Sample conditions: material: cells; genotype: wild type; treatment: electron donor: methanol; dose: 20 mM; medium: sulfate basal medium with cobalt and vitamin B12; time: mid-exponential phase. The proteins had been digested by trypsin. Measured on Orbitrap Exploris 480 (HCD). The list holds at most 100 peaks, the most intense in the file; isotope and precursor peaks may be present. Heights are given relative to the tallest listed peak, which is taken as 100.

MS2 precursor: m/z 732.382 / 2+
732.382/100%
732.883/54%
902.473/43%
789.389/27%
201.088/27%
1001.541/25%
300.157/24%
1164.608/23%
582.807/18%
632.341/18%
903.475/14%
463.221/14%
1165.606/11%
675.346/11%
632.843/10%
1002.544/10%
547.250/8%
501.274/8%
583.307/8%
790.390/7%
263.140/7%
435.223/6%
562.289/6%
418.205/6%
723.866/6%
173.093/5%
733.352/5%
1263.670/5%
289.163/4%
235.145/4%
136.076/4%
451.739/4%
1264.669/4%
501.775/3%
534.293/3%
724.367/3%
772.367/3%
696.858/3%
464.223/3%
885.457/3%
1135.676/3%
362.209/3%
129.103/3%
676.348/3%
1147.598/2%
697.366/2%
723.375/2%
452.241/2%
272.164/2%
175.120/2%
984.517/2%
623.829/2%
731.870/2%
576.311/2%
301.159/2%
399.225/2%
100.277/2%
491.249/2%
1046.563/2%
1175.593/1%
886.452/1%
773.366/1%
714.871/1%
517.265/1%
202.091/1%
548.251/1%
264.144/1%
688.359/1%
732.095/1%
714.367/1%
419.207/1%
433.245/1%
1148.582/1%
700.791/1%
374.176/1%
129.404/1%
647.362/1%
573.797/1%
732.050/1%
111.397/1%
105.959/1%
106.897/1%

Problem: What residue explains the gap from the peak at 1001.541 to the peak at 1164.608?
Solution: The spacing of 163.067 matches tyrosine (Y), whose residue mass is 163.063.

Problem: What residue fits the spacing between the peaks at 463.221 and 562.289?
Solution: Spacing 99.068 -> valine (V), residue mass 99.068.

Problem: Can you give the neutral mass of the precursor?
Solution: A neutral mass of 1462.749 Da follows from (m/z − 1.00728) × 2.

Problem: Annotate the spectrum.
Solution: immonium Y 136.076 | a2 173.093 | y1 175.120 | b2 201.088 | b2 isotope 202.091 | internal VY-CO 235.145 | internal VY 263.140 | internal VY isotope 264.144 | a3 272.164 | y3 289.163 | b3 300.157 | b3 isotope 301.159 | internal VYV 362.209 | y4 418.205 | y4 isotope 419.207 | a4 435.223 | y8++ 451.739 | y8++ isotope 452.241 | b4 463.221 | b4 isotope 464.223 | internal EVYV 491.249 | y9++ 501.274 | y9++ isotope 501.775 | a5 534.293 | y5 547.250 | y5 isotope 548.251 | b5 562.289 | y10-H2O++ 573.797 | y10++ 582.807 | y10++ isotope 583.307 | y11-NH3++ 623.829 | y11++ 632.341 | y11++ isotope 632.843 | y6 675.346 | y6 isotope 676.348 | y12++ 696.858 | y12++ isotope 697.366 | precursor-H2O++ 723.375 | precursor-NH3++ 723.866 | precursor-NH3++ isotope 724.367 | precursor++ 732.382 | precursor++ isotope 732.883 | y7-NH3 772.367 | y7-NH3 isotope 773.366 | y7 789.389 | y7 isotope 790.390 | y8 902.473 | y8 isotope 903.475 | y9-NH3 984.517 | y9 1001.541 | y9 isotope 1002.544 | b9 1046.563 | a10 1147.598 | y10 1164.608 | y10 isotope 1165.606 | b10 1175.593 | y11 1263.670 | y11 isotope 1264.669

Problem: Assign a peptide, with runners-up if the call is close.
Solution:
#1 AEVYVLNKEEGGR | secure

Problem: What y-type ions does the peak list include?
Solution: y1, y3, y4, y5, y6, y7, y8, y9, y10, y11 and y12.

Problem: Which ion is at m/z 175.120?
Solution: m/z: 175.120 | Ion: y1 | Description: the last residue (R), charge 1+

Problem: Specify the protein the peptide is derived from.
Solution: Elongation factor Tu (tuf, A0A4P6HN18, Solidesulfovibrio carbinolicus), residues 310 to 322.